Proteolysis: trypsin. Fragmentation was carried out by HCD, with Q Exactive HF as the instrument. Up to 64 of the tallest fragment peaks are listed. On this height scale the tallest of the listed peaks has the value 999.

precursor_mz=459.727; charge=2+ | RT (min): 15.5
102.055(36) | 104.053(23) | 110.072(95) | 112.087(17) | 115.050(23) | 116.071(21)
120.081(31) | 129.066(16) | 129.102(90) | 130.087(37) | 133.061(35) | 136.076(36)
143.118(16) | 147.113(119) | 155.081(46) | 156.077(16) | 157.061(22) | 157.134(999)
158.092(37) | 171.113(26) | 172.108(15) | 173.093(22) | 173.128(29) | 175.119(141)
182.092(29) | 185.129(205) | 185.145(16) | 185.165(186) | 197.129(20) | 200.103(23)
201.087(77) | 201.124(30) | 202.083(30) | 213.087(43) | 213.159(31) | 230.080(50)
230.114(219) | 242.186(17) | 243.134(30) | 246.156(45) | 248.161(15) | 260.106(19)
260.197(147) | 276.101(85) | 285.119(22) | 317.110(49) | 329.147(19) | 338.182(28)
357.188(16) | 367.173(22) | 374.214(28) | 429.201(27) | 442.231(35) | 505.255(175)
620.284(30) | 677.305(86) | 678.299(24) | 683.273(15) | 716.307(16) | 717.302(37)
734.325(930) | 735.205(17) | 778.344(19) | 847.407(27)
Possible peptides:
  ALGGDMQAR | 0.99
Modifications: none; Molecular formula: C36H63N13O13S; Theoretical neutral mass: 917.4389 Da; Measured neutral mass: 917.439 Da; Order not fixed by the main ion series: none
Identified fragments:
175.119	y_1
246.156	y_2
374.214	y_3
505.255	y_4
620.284	y_5
677.305	y_6
734.325	y_7
847.407	y_8
185.129	b_2
158.092	y_1-NH3
357.188	y_3-NH3
716.307	y_7-H2O
717.302	y_7-NH3
157.134	a_2
115.050	internal GG
143.118	internal LG-CO
171.113	internal LG
172.108	internal QA-CO
200.103	internal QA
260.106	internal MQ
104.053	immonium M
112.087	immonium R-NH3